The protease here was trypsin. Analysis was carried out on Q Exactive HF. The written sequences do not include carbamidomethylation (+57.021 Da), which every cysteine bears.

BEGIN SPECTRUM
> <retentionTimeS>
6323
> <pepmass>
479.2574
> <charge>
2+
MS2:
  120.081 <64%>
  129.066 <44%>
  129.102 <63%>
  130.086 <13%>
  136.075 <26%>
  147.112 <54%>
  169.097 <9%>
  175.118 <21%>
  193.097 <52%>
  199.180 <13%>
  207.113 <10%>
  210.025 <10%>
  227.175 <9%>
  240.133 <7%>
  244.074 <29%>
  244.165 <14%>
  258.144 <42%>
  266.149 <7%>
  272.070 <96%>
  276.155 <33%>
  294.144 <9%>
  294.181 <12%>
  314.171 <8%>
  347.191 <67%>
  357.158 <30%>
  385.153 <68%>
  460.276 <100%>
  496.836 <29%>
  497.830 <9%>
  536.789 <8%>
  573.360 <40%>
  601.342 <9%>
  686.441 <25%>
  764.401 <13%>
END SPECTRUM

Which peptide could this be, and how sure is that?
[Gln->pyro-Glu]-QCLILAEK [99%]

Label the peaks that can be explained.
y1: 147.112
y2: 276.155
y3: 347.191
y4: 460.276
y5: 573.360
y6: 686.441
b2: 272.070
b3: 385.153
y1-H2O: 129.102
y1-NH3: 130.086
y2-H2O: 258.144
a2: 244.074
a3: 357.158
int(LI-CO): 199.180
int(LI): 227.175
int(LAE): 314.171